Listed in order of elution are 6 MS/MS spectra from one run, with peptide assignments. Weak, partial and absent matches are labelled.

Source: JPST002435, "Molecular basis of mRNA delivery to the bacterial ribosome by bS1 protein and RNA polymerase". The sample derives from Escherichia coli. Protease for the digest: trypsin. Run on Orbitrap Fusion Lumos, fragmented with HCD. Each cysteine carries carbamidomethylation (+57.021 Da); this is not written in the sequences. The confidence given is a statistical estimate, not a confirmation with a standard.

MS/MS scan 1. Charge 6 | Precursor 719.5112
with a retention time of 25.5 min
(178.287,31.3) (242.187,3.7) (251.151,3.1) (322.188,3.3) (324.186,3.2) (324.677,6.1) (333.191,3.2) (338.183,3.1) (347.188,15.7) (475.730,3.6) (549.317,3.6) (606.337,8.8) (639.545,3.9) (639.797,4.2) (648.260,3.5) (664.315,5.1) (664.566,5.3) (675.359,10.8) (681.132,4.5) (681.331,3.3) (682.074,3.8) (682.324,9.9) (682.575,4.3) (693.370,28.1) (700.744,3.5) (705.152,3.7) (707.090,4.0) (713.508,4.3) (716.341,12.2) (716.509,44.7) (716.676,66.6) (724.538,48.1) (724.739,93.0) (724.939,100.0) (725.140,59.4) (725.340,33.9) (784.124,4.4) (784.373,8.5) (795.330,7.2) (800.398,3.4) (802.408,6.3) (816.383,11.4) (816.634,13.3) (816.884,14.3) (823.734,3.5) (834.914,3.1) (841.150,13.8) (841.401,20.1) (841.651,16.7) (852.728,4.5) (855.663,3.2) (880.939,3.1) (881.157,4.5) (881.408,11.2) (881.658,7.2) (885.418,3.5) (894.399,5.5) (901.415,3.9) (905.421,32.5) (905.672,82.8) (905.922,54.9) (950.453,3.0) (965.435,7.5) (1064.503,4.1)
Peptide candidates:
#1 IHAVQGSPCVETCQHALDQLIMHSQPTHAVAVFDDENR with an M+1 precursor (0.85)
#2 other (0.15)
Elemental formula: C182H284N56O60S3 | Protein match: Flap endonuclease Xni (xni, Q8X6R9) | Observed mass: 4311.024 Da (M+1 peak)
Peak annotations: {"251.151": "b2", "322.188": "b3", "338.183": "b7-H2O 2+", "347.188": "b7 2+", "475.730": "b9 2+", "549.317": "b5", "606.337": "b6", "648.260": "y5", "675.359": "b7-H2O", "693.370": "b7", "716.341": "parent-H2O 6+", "716.509": "parent-NH3 6+", "716.676": "parent-NH3 6+ 13C", "795.330": "y6", "894.399": "y7", "950.453": "b9", "965.435": "y8", "1064.503": "y9"}

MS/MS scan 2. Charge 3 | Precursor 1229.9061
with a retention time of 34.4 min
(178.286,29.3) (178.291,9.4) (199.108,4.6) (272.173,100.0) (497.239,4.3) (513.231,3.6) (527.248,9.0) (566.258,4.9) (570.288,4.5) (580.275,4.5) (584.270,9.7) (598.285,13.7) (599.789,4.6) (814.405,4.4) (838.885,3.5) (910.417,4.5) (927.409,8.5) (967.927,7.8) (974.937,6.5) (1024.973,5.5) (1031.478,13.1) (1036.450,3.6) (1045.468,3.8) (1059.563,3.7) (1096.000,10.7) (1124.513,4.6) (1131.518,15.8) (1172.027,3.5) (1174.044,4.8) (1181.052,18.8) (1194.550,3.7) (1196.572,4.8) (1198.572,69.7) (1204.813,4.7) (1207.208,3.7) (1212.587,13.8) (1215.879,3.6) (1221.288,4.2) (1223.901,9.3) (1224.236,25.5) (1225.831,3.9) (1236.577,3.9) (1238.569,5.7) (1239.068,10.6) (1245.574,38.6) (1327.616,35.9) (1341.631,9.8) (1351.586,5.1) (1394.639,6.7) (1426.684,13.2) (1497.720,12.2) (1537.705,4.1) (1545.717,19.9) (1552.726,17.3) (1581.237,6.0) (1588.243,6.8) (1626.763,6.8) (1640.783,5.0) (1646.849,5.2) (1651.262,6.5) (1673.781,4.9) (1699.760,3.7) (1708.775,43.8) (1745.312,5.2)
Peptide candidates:
#1 TPE[Methyl]GQAPEEIIMDQHEEIEAVEPEASAEQVDPR (0.40)
#2 TPEGQAPEEIIMDQHE[Methyl]EIEAVEPEASAEQVDPR (0.30)
#3 TPEGQAPEEIIMDQHEE[Methyl]IEAVEPEASAEQVDPR (0.05)
#4 other (0.25)
Observed mass: 3686.696 Da
Peak annotations (top candidate): {"199.108": "b2", "272.173": "y2", "497.239": "internal PE[Methyl]GQA", "527.248": "b5", "570.288": "a6", "580.275": "b6-H2O", "598.285": "b6", "599.789": "y11 2+", "814.405": "y7", "910.417": "b16 2+", "974.937": "b17 2+", "1031.478": "b18 2+", "1096.000": "b19 2+", "1131.518": "b20 2+", "1181.052": "b21 2+", "1198.572": "y11", "1223.901": "parent-H2O 3+", "1224.236": "parent-NH3 3+", "1236.577": "b22-H2O 2+", "1245.574": "b22 2+", "1327.616": "y12", "1426.684": "y13", "1497.720": "y14", "1537.705": "b28 2+", "1545.717": "y27 2+", "1581.237": "y28 2+", "1626.763": "y15", "1651.262": "b30 2+", "1673.781": "y30 2+", "1699.760": "b31-H2O 2+", "1708.775": "b31 2+", "1745.312": "y31 2+"}

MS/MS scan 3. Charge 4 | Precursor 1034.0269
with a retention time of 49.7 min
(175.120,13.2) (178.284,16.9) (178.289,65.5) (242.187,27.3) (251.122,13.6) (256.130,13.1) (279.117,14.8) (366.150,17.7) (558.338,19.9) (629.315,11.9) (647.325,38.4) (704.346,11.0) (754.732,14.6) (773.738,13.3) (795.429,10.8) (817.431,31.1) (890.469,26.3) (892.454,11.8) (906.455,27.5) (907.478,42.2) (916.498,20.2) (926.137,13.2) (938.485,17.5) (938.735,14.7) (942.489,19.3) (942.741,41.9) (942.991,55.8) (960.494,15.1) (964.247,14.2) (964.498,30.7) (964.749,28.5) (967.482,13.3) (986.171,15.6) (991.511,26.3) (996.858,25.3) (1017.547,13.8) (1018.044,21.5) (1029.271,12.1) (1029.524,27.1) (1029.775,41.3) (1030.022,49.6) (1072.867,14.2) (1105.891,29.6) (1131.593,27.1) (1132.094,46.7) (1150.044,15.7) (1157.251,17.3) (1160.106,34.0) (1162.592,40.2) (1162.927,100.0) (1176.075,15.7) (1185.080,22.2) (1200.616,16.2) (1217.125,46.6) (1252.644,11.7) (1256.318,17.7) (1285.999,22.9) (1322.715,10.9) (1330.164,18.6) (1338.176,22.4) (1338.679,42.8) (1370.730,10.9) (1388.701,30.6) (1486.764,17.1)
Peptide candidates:
#1 MFSPAIGIVEDPVTGNANGPMGAWLVHHNVLPHDGNVLR with an M+1 precursor (0.90)
Elemental formula: C184H283N53O52S2 | Protein match: Uncharacterized isomerase YddE (yddE, P58292) | Observed mass: 4132.078 Da (M+1 peak)
Peak annotations: {"175.120": "y1", "251.122": "a2", "256.130": "internal SPA", "279.117": "b2", "366.150": "b3", "558.338": "y5", "629.315": "b6-H2O", "647.325": "b6", "704.346": "b7", "754.732": "y20 3+", "773.738": "y21 3+", "795.429": "y14-NH3 2+", "817.431": "b8", "892.454": "y25 3+", "907.478": "y8", "916.498": "b9", "926.137": "y26 3+", "942.489": "y36 4+", "942.741": "y36 4+ 13C", "942.991": "y36 4+ 13C2", "964.247": "y37 4+", "964.498": "y37 4+ 13C", "964.749": "y37 4+ 13C2", "991.511": "y28 3+", "1017.547": "y18 2+", "1018.044": "y18 2+ 13C", "1029.271": "parent-H2O 4+", "1029.524": "parent-NH3 4+", "1029.775": "parent-NH3 4+ 13C", "1030.022": "parent-NH3 4+ 13C2", "1072.867": "y30 3+", "1105.891": "y31 3+", "1131.593": "y20 2+", "1132.094": "y20 2+ 13C", "1160.106": "y21 2+", "1162.592": "y33 3+", "1162.927": "y33 3+ 13C", "1217.125": "y22 2+", "1252.644": "y23 2+", "1256.318": "y36 3+", "1338.176": "y25 2+", "1338.679": "b13-H2O", "1370.730": "y12", "1388.701": "y26 2+", "1486.764": "y28 2+"}

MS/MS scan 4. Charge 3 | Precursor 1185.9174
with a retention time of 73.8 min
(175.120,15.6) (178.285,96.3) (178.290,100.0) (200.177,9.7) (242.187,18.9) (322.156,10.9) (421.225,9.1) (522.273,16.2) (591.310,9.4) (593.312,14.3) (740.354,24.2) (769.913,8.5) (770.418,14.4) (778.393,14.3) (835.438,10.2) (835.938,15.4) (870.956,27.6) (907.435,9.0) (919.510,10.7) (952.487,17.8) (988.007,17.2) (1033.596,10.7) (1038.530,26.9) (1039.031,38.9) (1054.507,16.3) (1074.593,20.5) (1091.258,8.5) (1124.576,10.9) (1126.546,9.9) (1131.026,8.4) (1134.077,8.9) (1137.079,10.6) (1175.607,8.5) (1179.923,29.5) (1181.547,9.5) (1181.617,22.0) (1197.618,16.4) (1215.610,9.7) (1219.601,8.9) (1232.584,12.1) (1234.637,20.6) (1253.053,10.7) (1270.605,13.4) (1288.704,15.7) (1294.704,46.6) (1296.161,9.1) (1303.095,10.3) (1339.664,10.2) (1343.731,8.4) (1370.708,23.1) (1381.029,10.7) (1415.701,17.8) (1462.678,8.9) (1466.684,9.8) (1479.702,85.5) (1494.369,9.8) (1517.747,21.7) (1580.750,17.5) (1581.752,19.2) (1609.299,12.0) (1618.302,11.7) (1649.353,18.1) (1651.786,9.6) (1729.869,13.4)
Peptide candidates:
#1 RGAPNCLLLADLPFMAYATPEQAFENAATVM[Oxidation]R with an M+1 precursor (0.99)
Elemental formula: C156H244N42O47S3 | Protein match: 3-methyl-2-oxobutanoate hydroxymethyltransferase (panB, Q8X929) | Observed mass: 3554.730 Da (M+1 peak)
Peak annotations: {"175.120": "y1", "322.156": "y2", "421.225": "y3", "522.273": "y4", "591.310": "b11 2+", "593.312": "y5", "740.354": "y13 2+", "769.913": "b14 2+", "770.418": "b14 2+ 13C", "778.393": "y7", "835.438": "b15 2+", "835.938": "b15 2+ 13C", "870.956": "b16 2+", "907.435": "y8", "952.487": "b17 2+", "988.007": "b18 2+", "1038.530": "b19 2+", "1039.031": "b19 2+ 13C", "1054.507": "y9", "1131.026": "y20 2+", "1181.617": "b11", "1215.610": "b22 2+", "1294.704": "b12", "1415.701": "y13-CH4SO", "1462.678": "y13-NH3", "1479.702": "y13", "1580.750": "y14", "1581.752": "y14 13C", "1651.786": "y15"}

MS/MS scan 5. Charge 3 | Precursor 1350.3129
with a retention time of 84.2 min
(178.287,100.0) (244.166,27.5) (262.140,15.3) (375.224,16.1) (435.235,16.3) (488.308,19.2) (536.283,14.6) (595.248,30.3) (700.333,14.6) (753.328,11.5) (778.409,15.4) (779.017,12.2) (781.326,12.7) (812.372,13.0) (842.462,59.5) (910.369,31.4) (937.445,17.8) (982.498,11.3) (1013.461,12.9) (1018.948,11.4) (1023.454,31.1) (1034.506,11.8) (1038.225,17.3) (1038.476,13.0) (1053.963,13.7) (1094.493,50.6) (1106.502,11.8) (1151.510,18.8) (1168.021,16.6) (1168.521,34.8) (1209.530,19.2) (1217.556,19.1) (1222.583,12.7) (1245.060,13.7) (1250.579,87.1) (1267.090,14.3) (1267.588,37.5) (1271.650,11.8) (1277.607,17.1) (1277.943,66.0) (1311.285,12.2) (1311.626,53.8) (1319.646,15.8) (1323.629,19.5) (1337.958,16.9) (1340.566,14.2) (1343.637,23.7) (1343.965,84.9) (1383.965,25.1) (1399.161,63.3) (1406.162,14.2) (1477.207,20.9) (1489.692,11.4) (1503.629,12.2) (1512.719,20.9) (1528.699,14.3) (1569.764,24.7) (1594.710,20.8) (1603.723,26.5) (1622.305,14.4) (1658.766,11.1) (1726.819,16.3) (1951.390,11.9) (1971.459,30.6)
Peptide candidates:
#1 DTPSGHWEIAGVPVLFEWGYFSDHENSFPQELLDK with an M+2 precursor (0.90)
Elemental formula: C188H260N44O57 | Protein match: Phosphopentomutase (deoB, P0A6K8) | Observed mass: 4047.917 Da (M+2 peak)
Peak annotations: {"262.140": "y2", "375.224": "y3", "488.308": "y4", "595.248": "b6", "753.328": "a7", "781.326": "b7", "842.462": "y7", "910.369": "b8", "1013.461": "y17 2+", "1023.454": "b9", "1094.493": "b10", "1106.502": "y18 2+", "1151.510": "b11", "1222.583": "a12", "1250.579": "b12", "1277.607": "y33 3+", "1277.943": "y33 3+ 13C", "1311.285": "y34 3+", "1311.626": "y34 3+ 13C", "1319.646": "y11", "1343.637": "parent-H2O 3+", "1343.965": "parent-NH3 3+", "1399.161": "y23 2+", "1477.207": "y25 2+", "1512.719": "y26 2+", "1594.710": "b28-NH3 2+", "1658.766": "y14", "1726.819": "y29 2+"}

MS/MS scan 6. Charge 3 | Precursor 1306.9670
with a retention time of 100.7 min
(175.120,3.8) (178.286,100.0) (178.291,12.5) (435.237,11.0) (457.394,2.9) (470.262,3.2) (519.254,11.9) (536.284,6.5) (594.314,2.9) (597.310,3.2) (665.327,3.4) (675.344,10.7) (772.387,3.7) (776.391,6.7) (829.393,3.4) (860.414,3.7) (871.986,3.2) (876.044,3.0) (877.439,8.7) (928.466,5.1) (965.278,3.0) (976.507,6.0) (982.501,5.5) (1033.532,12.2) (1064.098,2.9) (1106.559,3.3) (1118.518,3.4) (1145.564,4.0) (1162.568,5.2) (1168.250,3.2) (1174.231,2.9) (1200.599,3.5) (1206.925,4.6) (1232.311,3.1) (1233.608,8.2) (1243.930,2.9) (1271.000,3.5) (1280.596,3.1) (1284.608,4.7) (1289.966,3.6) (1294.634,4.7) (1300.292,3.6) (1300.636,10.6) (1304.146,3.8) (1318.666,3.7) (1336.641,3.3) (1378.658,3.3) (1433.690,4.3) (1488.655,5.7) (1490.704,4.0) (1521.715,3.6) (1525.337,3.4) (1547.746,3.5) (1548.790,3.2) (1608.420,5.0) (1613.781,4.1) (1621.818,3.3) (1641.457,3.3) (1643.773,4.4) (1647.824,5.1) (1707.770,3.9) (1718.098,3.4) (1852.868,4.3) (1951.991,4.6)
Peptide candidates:
#1 QLDLPMMVENNTSAYGTGFTVTIEAAEGVTTGVSAADR with an M+2 precursor (0.85)
#2 other (0.15)
Elemental formula: C166H266N44O61S2 | Protein match: 3,4-dihydroxy-2-butanone 4-phosphate synthase (ribB, P0A7J1) | Observed mass: 3917.879 Da (M+2 peak)
Peak annotations: {"175.120": "y1", "470.262": "b4", "519.254": "y5", "675.344": "y7", "776.391": "y8", "829.393": "b7", "860.414": "y9-NH3", "877.439": "y9", "928.466": "b8", "976.507": "y10", "1033.532": "y11", "1162.568": "y12", "1233.608": "y13", "1300.292": "parent-H2O 3+", "1300.636": "parent-H2O 3+ 13C", "1433.690": "y15", "1647.824": "y17", "1707.770": "b15"}